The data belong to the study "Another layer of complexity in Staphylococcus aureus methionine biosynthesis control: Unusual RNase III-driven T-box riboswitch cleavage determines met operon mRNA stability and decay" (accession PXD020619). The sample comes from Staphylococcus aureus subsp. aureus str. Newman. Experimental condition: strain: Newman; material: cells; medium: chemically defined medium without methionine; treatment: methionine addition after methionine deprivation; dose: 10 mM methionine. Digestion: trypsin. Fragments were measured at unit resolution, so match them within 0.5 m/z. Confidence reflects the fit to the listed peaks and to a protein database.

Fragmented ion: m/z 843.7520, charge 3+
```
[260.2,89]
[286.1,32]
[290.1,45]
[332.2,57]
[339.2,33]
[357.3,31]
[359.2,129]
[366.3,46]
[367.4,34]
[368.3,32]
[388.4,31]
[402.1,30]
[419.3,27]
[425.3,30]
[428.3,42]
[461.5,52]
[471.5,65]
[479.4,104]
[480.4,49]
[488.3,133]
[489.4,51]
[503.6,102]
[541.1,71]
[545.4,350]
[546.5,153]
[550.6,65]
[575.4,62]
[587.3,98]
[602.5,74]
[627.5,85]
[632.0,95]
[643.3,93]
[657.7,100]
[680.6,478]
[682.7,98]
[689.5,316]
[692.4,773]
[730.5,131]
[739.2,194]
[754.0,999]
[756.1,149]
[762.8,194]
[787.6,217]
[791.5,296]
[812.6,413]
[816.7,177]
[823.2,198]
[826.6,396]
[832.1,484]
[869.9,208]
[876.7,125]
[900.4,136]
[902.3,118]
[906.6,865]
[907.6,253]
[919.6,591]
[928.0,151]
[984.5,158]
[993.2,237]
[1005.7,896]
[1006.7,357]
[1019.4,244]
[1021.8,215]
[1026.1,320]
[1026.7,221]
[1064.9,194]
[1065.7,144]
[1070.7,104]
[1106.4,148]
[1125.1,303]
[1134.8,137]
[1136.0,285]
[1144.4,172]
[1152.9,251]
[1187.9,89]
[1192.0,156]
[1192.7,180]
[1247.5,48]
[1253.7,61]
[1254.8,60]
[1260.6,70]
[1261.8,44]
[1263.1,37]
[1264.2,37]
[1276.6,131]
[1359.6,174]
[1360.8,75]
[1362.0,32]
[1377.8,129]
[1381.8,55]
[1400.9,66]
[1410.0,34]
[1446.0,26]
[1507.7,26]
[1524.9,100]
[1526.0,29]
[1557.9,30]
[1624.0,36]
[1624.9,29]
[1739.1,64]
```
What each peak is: y2 at 260.2 | y3 at 359.2 | y4 at 488.3 | y5 at 545.4 | y6 at 692.4 | y7 at 791.5 | y8 at 906.6 | y9 at 1005.7 | y9 2+ at 503.6 | y10 at 1152.9 | y11 at 1253.7 | y11 2+ at 627.5 | y12 at 1381.8 | y13 2+ at 756.1 | y18 2+ at 1026.1 | b4 at 479.4 | b9 at 1019.4 | b11 at 1276.6 | b12 at 1377.8 | b12 2+ at 689.5 | b13 at 1524.9 | b13 2+ at 762.8 | b15 2+ at 869.9 | b16 2+ at 919.6 | b17 2+ at 993.2 | b18 2+ at 1021.8 | b20 2+ at 1136.0 | b21 2+ at 1192.0 | y4-NH3 at 471.5 | y20-H2O 2+ at 1125.1 | b12-H2O at 1359.6 | b12-H2O 2+ at 680.6 | b13-NH3 at 1507.7 | b13-H2O 2+ at 754.0 | y14 2+ or b14 2+ at 812.6 | y4 isotope at 489.4 | y5 isotope at 546.5 | y8 isotope at 907.6 | y9 isotope at 1006.7 | y11 isotope at 1254.8 | b12-H2O isotope at 1360.8 | b13 isotope at 1526.0
Peptide call: VYSEPSNEIEQTFVDVFGEVLK (firm, 99%)
Modified residues: none; Elemental formula: C115H173N25O39; Theoretical neutral mass: 2528.2323 Da; Cleavages seen: 14 of 21; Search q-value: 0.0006; Protein's organism: Staphylococcus aureus; Observed mass: 2528.234 Da; Order taken from the database: V1-E4, P5-I9